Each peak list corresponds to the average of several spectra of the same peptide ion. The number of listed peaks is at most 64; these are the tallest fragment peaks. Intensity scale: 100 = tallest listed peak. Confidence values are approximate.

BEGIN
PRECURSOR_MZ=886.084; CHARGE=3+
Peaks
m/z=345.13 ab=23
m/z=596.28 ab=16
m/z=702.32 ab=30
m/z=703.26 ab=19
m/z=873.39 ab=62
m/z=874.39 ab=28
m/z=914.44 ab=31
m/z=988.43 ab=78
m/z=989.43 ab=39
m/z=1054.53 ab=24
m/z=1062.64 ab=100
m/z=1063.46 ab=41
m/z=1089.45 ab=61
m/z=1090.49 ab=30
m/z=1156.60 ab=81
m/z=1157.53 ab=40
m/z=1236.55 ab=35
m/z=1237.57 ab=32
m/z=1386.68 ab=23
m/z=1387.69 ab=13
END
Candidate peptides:
1) ASVSTSPAPSKDYEFTDGNGEVELR (confidence 90%)
Modifications: none | Molecular formula: C113H174N30O44 | Share of listed intensity explained: 74% | Cleavages seen: 7 of 24 | Residues the ladder does not order: A1-S4, T5-S6, P7-E14, G18-N19, G20-R25
Marked peaks: y19++ = 1062.64, y21++ = 1156.60, y9+ = 988.43, y8+ = 873.39, y10+ = 1089.45, y9+ M+1 = 989.43, y11+ = 1236.55, y11+ M+1 = 1237.57, y6+ = 702.32, y10+ M+1 = 1090.49, y8+ M+1 = 874.39, b4+ = 345.13

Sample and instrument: The material is from Zea mays. The technique used to fragment the peptides was HCD. The fragment scans are low resolution (about ±0.5 m/z).